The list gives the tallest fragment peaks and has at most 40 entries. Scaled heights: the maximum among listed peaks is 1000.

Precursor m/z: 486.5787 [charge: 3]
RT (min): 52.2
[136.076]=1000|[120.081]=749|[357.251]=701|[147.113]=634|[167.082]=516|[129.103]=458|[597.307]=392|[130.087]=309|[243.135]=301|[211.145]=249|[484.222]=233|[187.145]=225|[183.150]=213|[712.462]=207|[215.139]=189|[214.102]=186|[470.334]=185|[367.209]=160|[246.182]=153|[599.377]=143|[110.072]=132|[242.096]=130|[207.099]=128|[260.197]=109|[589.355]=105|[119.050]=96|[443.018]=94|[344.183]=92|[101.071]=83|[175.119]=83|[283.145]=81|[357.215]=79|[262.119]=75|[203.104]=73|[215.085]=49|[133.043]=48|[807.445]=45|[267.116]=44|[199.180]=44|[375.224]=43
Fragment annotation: y1 (147.113) | y2 (246.182) | y3 (375.224) | y5 (589.355) | b2 (262.119) | y1-H2O (129.103) | y1-NH3 (130.087) | y3-H2O (357.215) | int(TIE) (344.183) | imm(F) (120.081) | imm(Y) (136.076)
First choice: FNTEDVYTIEVK
Confidence: probable, 90%
Next best: n/a
Modified residues: none; Chemical formula: C66H100N14O23; Calculated mass: 1456.7086 Da; Precursor neutral mass: 1456.714 Da; Residues the ladder does not order: F1-N2, T3-Y7, T8-I9
Likely also present: QMLELPLK (2+, m/z 486.28): y2 (260.197) | y3 (357.251) | y4 (470.334) | y5 (599.377) | y6 (712.462)

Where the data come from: The sample: material: cell pellet. Protease used: trypsin. MS/MS acquired on Q Exactive.